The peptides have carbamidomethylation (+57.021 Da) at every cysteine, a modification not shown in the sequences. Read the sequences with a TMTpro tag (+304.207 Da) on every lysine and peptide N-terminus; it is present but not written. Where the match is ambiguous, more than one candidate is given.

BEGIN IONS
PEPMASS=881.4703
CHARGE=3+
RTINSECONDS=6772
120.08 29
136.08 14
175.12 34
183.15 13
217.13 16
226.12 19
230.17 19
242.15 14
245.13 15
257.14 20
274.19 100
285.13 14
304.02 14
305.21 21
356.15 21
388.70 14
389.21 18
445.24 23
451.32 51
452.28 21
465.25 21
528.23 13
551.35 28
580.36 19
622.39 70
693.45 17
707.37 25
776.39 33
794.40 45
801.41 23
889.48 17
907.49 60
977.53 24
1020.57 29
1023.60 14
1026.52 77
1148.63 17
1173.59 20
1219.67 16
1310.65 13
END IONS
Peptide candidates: {"CIESLLQAIHFPQPLSDDVR": "99%"}
Modifications: only the fixed ones
Chemical formula: C111[13C]7H189N29[15N]2O35S
Bond coverage: 14 of 19
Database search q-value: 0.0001
Protein match: Glucokinase regulatory protein (Gckr, Q07071)
Protein positions: 534-553
Protein's organism: Rattus norvegicus
Peaks accounted for: 175.12 -> y1; 274.19 -> y2; 389.21 -> y3; 801.41 -> y7; 1026.52 -> y9; 1173.59 -> y10; 1310.65 -> y11; 465.25 -> b1; 707.37 -> b3; 794.40 -> b4; 907.49 -> b5; 1020.57 -> b6; 1148.63 -> b7; 1219.67 -> b8; 776.39 -> b4-H2O; 889.48 -> b5-H2O; 217.13 -> int. FP-CO; 226.12 -> int. PQ; 242.15 -> int. LQ; 245.13 -> int. FP; 257.14 -> int. HF-CO; 285.13 -> int. HF; 528.23 -> int. PLSDD; 120.08 -> Imm-F; 305.21 -> cleaved tag

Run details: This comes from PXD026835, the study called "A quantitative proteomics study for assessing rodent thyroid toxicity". The material is from Rattus norvegicus. Sample details: strain: Wistar (RjHan:WI), male; material: liver; fraction: 2. Enzyme used for proteolysis: trypsin. The peptide ions were fragmented by HCD; the mass spectrometer was Q Exactive HF.